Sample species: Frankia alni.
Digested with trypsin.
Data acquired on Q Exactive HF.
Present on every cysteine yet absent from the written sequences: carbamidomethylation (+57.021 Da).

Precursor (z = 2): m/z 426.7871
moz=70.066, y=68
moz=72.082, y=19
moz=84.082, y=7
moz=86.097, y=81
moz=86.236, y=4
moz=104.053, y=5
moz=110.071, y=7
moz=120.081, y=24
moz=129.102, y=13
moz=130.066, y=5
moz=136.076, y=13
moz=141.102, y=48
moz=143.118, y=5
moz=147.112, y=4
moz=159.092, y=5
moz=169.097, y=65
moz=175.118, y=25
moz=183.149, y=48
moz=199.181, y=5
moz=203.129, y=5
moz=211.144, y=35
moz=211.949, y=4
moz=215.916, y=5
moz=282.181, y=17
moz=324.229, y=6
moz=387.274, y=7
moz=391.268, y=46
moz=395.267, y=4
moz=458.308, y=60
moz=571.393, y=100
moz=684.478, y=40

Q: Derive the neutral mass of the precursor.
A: 851.560 Da [(m/z − 1.00728) × 2].

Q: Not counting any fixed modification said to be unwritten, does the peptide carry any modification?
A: No modification to report.

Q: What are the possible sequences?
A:
1. APLLALVR - 99%

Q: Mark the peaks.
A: P immonium at 70.066, V immonium at 72.082, L/I immonium at 86.097, a(2) at 141.102, b(2) at 169.097, y(1) at 175.118, PL-CO internal at 183.149, PL internal at 211.144, b(3) at 282.181, PLL internal at 324.229, y(3) at 387.274, y(7)++ at 391.268, b(4) at 395.267, y(4) at 458.308, y(5) at 571.393, y(6) at 684.478

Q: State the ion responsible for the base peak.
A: The ion at m/z 571.393 is y(5), corresponding to the last 5 residues (LALVR), charge 1+.